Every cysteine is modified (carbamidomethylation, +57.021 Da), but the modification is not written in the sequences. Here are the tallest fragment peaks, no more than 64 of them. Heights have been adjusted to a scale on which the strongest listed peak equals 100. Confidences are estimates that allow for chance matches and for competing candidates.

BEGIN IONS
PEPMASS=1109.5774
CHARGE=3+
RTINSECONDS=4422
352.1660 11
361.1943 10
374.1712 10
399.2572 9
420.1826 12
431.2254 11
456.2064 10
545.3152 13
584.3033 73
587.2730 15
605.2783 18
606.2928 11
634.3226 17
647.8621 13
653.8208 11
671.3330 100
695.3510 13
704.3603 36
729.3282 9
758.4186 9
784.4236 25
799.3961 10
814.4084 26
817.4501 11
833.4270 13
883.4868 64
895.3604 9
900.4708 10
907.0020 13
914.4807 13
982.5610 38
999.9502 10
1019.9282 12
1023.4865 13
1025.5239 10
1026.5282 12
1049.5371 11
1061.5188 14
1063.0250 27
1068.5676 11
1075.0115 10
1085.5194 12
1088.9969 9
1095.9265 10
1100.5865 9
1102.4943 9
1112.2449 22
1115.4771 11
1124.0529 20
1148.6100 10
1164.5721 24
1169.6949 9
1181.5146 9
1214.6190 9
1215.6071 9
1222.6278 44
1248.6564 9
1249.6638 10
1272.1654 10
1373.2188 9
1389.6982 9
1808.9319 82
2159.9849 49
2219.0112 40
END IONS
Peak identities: internal-TVVV 399.2572, y5 584.3033, b6-H2O 587.2730, y6 671.3330, b7 704.3603, y7 784.4236, b9-H2O 814.4084, y8 883.4868, y9 982.5610, y20²⁺ 1068.5676, y17 1808.9319
Assignment: GTSPYVVGANSTGTILPGNTEQTVVVISPPNEK
P(correct): 0.90
Runners-up: -
PTMs: none
Formula: C145H236N38O51
Calculated monoisotopic mass: 3325.7042 Da
Error: +1.9 ppm
Backbone bonds with an ion: 8 of 32
Protein's organism: Flavobacterium johnsoniae
Measured neutral mass: 3325.710 Da
Order taken from the database: G1-V7, G8-G13, T14-L16, P17-V24, P29-K33

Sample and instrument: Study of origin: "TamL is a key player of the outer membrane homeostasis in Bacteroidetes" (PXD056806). Organism of origin: Flavobacterium johnsoniae. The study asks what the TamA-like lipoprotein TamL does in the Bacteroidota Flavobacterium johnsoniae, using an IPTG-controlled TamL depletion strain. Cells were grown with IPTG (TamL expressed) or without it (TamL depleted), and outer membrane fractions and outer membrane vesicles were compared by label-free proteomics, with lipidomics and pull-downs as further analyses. The sample: medium: CYE medium. Digest: trypsin. Spectra from timsTOF Pro.